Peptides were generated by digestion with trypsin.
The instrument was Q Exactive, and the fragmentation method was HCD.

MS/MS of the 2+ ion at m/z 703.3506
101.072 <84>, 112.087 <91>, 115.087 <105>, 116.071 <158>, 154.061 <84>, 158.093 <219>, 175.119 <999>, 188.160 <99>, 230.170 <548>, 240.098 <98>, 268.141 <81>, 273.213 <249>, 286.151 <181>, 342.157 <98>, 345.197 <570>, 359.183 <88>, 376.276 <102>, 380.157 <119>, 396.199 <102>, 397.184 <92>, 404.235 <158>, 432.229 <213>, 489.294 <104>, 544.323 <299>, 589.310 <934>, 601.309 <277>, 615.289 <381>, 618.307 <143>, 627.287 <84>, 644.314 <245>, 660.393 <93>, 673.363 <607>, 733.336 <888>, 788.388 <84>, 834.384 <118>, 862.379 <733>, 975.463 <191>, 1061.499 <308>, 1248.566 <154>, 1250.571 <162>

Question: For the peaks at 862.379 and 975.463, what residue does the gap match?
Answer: The peaks are 113.084 apart, matching leucine or isoleucine (L/I) with residue mass 113.084.

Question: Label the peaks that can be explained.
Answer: 175.12 [y1+ +R]; 544.32 [y4+ +IQQ]; 673.36 [y5+ +E]; 788.39 [y6+ +D]; 1061.50 [y8+ +SW]; 345.20 [b1+ +[TMT6plex]-D]; 432.23 [b2+ +S]; 618.31 [b3+ +W]; 733.34 [b4+ +D]; 862.38 [b5+ +E]; 975.46 [b6+ +I]; 158.09 [y1-NH3+]; 286.15 [y2-NH3+]; 404.24 [a2+]; 834.38 [a5+]; 101.07 [Imm-Q]; 112.09 [Imm-R-NH3]; 230.17 [whole tag]

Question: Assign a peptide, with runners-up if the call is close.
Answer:
* [TMT6plex]-DSWDEIQQR - 99%

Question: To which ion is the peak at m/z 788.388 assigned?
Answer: The signal at m/z 788.388 corresponds to y6+, namely the last 6 residues (DEIQQR), charge 1+.